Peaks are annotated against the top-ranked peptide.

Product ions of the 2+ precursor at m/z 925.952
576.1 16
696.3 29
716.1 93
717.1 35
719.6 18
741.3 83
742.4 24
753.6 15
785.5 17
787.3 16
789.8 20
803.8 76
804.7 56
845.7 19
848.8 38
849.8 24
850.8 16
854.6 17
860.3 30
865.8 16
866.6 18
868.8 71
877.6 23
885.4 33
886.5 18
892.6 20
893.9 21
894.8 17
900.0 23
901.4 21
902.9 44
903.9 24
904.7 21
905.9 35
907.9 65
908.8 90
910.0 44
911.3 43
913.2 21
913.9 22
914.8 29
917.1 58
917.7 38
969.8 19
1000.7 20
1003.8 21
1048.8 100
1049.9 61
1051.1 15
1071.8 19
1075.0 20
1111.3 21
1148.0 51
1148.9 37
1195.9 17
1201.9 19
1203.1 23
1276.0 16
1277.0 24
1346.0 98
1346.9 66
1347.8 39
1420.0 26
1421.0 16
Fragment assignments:
y10	1048.8
b7	803.8
y16^2+	868.8
y10 13C	1049.9
p-H2O^2+	917.1
y11	1148.0
y8	848.8
y11 13C	1148.9
y13^2+	696.3
b13	1420.0
y8 13C	849.8
b9	1003.8
b11-H2O	1201.9
y7	719.6
b7-H2O	785.5
y12	1276.0
b13 13C	1421.0
Sequence: DETDDKVTVESAEATLK (99%)
Theoretical neutral mass: 1849.8793 Da
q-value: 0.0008
Neutral mass: 1849.889 Da

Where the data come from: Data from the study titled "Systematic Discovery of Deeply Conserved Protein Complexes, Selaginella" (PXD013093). Origin (species): Selaginella moellendorffii. Experimental condition: run type: fraction series; material: green tissue; extract: native protein extract, size exclusion chromatography; fraction: SEC fraction 23. Digestion: trypsin. Analysis was carried out on Orbitrap Fusion Lumos. MS2 resolution: low (0.5 m/z tolerance).